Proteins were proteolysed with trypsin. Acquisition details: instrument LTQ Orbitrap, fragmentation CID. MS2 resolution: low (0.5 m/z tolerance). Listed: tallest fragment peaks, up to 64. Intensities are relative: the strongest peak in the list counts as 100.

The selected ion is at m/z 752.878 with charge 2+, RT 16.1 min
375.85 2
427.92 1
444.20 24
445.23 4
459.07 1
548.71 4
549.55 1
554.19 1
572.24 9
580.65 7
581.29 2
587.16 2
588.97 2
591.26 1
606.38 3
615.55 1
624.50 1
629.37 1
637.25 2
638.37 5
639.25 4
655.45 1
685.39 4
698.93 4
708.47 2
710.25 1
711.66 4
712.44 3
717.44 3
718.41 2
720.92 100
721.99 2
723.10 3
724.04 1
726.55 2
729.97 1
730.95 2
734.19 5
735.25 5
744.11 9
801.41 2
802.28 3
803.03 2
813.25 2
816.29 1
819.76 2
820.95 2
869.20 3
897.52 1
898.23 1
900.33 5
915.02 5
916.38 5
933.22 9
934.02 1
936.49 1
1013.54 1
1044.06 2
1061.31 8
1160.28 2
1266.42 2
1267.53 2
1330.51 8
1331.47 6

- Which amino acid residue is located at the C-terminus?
  That is arginine (R).

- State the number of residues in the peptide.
  13 residues in total.

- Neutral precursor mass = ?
  That works out to 1503.741 Da: (m/z − 1.00728) × 2.

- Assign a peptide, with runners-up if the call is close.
  - TQDM(ox)LSQIKPGDR (prob. 99%)

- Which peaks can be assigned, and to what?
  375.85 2 ?
427.92 1 ?
444.20 24 y4
445.23 4 y4 13C
459.07 1 ?
548.71 4 ?
549.55 1 ?
554.19 1 ?
572.24 9 y5
580.65 7 y10²⁺
581.29 2 ?
587.16 2 ?
588.97 2 ?
591.26 1 ?
606.38 3 ?
615.55 1 ?
624.50 1 ?
629.37 1 ?
637.25 2 ?
638.37 5 y11²⁺
639.25 4 ?
655.45 1 ?
685.39 4 y6
698.93 4 ?
708.47 2 ?
710.25 1 ?
711.66 4 ?
712.44 3 ?
717.44 3 ?
718.41 2 ?
720.92 100 ?
721.99 2 ?
723.10 3 ?
724.04 1 ?
726.55 2 ?
729.97 1 ?
730.95 2 ?
734.19 5 ?
735.25 5 ?
744.11 9 parent-H2O²⁺
801.41 2 ?
802.28 3 b7-H2O
803.03 2 ?
813.25 2 ?
816.29 1 ?
819.76 2 ?
820.95 2 ?
869.20 3 ?
897.52 1 ?
898.23 1 ?
900.33 5 y8
915.02 5 ?
916.38 5 b8-NH3
933.22 9 b8
934.02 1 ?
936.49 1 ?
1013.54 1 ?
1044.06 2 ?
1061.31 8 b9
1160.28 2 ?
1266.42 2 ?
1267.53 2 ?
1330.51 8 b12
1331.47 6 b12 13C

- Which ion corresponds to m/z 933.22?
  The peak at m/z 933.22 is the ion b8, which here means the first 8 residues (TQDMLSQI), charge 1+.

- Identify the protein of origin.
  Protein translocase subunit yajC (C8U37_1339, A0A2T5I810), residues 32 to 44.